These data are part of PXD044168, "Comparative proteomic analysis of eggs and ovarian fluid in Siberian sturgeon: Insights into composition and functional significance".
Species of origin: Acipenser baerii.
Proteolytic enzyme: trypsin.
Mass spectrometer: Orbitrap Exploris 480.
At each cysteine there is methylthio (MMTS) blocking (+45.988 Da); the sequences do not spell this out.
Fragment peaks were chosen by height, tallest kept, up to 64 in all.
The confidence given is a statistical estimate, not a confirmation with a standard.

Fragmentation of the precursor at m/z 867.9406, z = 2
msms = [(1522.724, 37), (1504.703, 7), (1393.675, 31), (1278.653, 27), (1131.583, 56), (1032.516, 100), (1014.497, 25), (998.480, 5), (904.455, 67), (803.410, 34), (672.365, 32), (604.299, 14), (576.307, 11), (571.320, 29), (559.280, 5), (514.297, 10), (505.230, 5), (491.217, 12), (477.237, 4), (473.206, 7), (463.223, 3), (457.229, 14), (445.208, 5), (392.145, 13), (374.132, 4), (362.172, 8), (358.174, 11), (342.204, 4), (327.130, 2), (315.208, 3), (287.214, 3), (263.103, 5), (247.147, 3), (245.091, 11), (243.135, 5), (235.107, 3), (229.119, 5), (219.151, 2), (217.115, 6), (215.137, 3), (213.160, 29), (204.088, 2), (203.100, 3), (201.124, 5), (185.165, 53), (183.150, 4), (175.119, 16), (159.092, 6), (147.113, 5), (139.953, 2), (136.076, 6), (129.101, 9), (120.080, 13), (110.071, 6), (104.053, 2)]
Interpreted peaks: y1 +R = 175.119, y4 +PLE = 514.297, y5 +G = 571.320, y6 +T = 672.365, y7 +M = 803.410, y8 +T = 904.455, y9 +Q = 1032.516, y10 +V = 1131.583, y11 +F = 1278.653, y12 +D = 1393.675, y13 +E = 1522.724, b2 +VI = 213.160, b3 +E = 342.204, b4 +D = 457.229, b5 +F = 604.299, y9-H2O = 1014.497, y13-H2O = 1504.703, a2 = 185.165, a5 = 576.307, int IE-CO = 215.137, int DF-CO = 235.107, int IE = 243.135, int DF = 263.103, int DFV = 362.172, int EDF-H2O = 374.132, int EDF = 392.145, int EDFV = 491.217, int IEDF = 505.230, imm M = 104.053, imm F = 120.080
Potential peptides:
1. VIEDFVQTMTGPLER [99%]
Formula: C76H123N19O25S; Monoisotopic mass: 1733.8658 Da; Bond coverage: 11 of 14; Observed mass: 1733.867 Da; Termini: one end was not made by the enzyme; Residues whose order the peaks leave open: V1-I2, P12-E14